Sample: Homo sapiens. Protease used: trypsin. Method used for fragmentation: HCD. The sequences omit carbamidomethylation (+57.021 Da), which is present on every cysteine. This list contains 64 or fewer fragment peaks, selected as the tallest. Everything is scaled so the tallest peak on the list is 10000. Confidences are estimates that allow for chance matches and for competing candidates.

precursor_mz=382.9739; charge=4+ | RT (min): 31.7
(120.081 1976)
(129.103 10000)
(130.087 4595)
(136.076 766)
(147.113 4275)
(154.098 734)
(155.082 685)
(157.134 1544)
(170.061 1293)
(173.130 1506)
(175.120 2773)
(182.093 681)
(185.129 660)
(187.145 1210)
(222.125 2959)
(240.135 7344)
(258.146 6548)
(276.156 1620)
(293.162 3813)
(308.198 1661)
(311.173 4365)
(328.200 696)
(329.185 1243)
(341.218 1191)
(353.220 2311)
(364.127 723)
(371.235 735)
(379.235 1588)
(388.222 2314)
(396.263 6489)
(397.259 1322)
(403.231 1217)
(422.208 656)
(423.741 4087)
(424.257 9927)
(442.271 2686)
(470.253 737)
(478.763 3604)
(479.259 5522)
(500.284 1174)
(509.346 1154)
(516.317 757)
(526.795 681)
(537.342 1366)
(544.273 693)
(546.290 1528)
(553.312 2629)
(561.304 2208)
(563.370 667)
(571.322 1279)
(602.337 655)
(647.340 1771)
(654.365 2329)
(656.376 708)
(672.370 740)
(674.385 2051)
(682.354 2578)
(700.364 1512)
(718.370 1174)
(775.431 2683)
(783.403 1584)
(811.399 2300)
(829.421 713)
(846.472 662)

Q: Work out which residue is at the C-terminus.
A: That is lysine (K).

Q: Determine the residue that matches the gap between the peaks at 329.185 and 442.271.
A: The residue matching the gap of 113.086 is leucine or isoleucine (L/I), residue mass 113.084.

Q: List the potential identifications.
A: EKAILQATLREEK, very strong, 99%

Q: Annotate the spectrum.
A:
| m/z | ion |
|---|---|
| 129.103 | y1-H2O |
| 424.257 | b4-H2O |
| 240.135 | b2-H2O |
| 258.146 | b2 |
| 479.259 | y8-NH3++ |
| 130.087 | y1-NH3 |
| 311.173 | b3-H2O |
| 147.113 | y1 |
| 423.741 | y7++ |
| 478.763 | y8-H2O++ |
| 442.271 | b4 |
| 775.431 | y6 |
| 388.222 | y6++ |
| 561.304 | y4 |
| 674.385 | y5 |
| 276.156 | y2 |
| 157.134 | internal-AI-CO |
| 537.342 | b5-H2O |
| 329.185 | b3 |
| 500.284 | internal-TLRE |
| 656.376 | y5-H2O |
| 544.273 | y4-NH3 |
| 846.472 | y7 |
| 185.129 | internal-AI |

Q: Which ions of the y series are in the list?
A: y1, y2, y4, y5, y6 and y7.